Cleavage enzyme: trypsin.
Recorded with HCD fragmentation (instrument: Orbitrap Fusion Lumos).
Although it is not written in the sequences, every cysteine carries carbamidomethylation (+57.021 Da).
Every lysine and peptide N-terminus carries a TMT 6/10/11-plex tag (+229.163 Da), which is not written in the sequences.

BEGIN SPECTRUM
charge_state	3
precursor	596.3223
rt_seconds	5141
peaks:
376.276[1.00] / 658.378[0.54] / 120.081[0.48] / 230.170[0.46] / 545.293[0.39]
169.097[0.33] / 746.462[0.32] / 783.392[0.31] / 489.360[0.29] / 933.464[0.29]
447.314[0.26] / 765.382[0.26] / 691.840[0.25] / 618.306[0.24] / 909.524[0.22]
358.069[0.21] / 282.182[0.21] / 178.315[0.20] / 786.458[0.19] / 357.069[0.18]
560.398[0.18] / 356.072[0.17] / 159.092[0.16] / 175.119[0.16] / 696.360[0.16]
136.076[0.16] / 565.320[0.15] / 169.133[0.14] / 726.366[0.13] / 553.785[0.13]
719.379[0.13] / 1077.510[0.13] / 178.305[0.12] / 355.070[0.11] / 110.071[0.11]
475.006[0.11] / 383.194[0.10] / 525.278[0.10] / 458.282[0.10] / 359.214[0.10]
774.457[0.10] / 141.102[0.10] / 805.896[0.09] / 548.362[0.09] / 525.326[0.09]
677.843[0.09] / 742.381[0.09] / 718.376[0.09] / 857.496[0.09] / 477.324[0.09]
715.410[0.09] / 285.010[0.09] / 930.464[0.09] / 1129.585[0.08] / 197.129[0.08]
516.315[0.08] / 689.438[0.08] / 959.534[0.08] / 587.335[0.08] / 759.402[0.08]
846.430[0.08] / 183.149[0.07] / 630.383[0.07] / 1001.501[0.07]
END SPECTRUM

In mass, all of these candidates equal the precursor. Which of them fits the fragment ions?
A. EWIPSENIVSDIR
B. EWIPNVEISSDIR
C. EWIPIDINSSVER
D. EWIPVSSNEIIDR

D = EWIPVSSNEIIDR. Number of matched b and y ions: 5 for A, 5 for B, 5 for C and 9 for D.

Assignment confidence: high, 99%
Assigned peaks: 159.092: W immonium, 175.119: y1, 230.170: tag ion, 359.214: b1, 516.315: y4, 545.293: b2, 630.383: a3, 658.378: b3, 742.381: y6-NH3, 759.402: y6, 846.430: y7, 933.464: y8, 1129.585: y10